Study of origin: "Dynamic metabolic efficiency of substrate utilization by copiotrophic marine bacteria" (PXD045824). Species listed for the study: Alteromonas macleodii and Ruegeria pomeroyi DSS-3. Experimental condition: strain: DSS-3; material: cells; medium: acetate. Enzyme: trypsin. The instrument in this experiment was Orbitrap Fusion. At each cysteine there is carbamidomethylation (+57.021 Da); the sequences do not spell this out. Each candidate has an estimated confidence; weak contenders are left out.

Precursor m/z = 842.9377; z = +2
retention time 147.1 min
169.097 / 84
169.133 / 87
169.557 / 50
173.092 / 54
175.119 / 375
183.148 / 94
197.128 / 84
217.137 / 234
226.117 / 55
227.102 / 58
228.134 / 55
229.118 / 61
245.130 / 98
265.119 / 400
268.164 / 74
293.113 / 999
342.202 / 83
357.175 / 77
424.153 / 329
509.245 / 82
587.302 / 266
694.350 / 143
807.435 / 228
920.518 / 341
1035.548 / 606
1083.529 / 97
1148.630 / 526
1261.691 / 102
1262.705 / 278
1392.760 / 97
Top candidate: YEMLLDLLNELYR (0.99)
PTMs: none
Calculated monoisotopic mass: 1683.8542 Da
Bond coverage: 8 of 12
Protein match: Transcriptional regulator, MarR family (SPO3689, Q5LM75)
Protein's organism: Ruegeria pomeroyi
Measured neutral mass: 1683.861 Da
Order not shown by the fragments: Y1-E2, N9-Y12
Peak assignments:
175.119,y1
217.137,internal ML-CO
228.134,internal LN
229.118,internal LD
245.130,internal ML
265.119,a2
293.113,b2
342.202,internal LLD
357.175,internal LNE
424.153,b3
694.350,y5
807.435,y6
920.518,y7
1035.548,y8
1148.630,y9
1392.760,y11